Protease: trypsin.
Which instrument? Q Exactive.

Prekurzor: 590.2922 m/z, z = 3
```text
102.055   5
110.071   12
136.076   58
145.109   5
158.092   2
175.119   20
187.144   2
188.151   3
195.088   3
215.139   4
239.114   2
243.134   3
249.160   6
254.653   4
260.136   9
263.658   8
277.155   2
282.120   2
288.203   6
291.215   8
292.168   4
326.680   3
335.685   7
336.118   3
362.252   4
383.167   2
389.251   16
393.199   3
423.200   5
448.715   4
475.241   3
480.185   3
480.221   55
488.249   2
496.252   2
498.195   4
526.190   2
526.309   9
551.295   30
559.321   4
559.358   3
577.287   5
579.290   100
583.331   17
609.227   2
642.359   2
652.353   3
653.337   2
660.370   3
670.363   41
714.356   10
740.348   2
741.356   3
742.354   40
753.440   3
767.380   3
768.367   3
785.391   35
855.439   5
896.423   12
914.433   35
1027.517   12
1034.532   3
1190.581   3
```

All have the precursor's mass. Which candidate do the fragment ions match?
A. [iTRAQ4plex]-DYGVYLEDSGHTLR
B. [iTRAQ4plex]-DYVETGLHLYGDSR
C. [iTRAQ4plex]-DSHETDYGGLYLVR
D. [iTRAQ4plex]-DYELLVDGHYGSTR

[iTRAQ4plex]-DYGVYLEDSGHTLR, choice A.

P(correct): 0.99
Fragment assignments:
m/z 579.290: b4
m/z 136.076: imm Y
m/z 480.221: b3
m/z 670.363: y6
m/z 742.354: b5
m/z 785.391: y7
m/z 914.433: y8
m/z 551.295: a4
m/z 175.119: y1
m/z 583.331: y5
m/z 389.251: y3
m/z 1027.517: y9
m/z 896.423: y8-H2O
m/z 110.071: imm H
m/z 714.356: a5
m/z 260.136: b1
m/z 526.309: y4
m/z 263.658: y4^2+
m/z 335.685: y6^2+
m/z 288.203: y2
m/z 249.160: internal YL-CO
m/z 102.055: imm E
m/z 423.200: b2
m/z 855.439: b6
m/z 145.109: whole tag
m/z 215.139: internal TL
m/z 254.653: y4-H2O^2+
m/z 448.715: y8-H2O^2+
m/z 292.168: y5^2+
m/z 1190.581: y10
m/z 767.380: y7-H2O
m/z 393.199: y7^2+
m/z 243.134: internal LE
m/z 652.353: y6-H2O
m/z 768.367: y7-NH3
m/z 195.088: internal GH
m/z 326.680: y6-H2O^2+
m/z 277.155: internal YL
m/z 187.144: internal TL-CO
m/z 239.114: internal HT
m/z 158.092: y1-NH3
m/z 653.337: y6-NH3
m/z 383.167: internal SGHT
m/z 282.120: internal SGH